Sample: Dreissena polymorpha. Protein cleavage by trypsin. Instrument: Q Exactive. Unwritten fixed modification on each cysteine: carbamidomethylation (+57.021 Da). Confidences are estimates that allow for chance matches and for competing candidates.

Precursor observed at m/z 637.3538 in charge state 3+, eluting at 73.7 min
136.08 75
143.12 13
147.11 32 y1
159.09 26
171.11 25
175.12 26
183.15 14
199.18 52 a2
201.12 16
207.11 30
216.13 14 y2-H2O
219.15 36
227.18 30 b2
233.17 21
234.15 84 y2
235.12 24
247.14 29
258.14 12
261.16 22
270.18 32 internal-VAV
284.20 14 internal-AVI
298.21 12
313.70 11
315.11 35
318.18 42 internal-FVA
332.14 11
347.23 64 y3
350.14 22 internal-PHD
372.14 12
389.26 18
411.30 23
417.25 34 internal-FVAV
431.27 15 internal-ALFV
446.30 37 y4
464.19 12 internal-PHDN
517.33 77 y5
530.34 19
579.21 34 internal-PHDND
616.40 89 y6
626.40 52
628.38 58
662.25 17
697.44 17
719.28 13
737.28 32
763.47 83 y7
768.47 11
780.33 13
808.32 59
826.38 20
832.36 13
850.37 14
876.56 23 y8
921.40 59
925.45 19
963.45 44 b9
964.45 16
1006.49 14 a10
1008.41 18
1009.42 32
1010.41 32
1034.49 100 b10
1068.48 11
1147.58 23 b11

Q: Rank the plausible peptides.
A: ILPHDNDTGALFVAVISK (confident, 99%)
Probably co-isolated: MDRAEFEEMAAPLLQR [z=3] - 175.12 [y1] | 626.40 [y5] | 697.44 [y6] | 768.47 [y7] | 1008.41 [b8]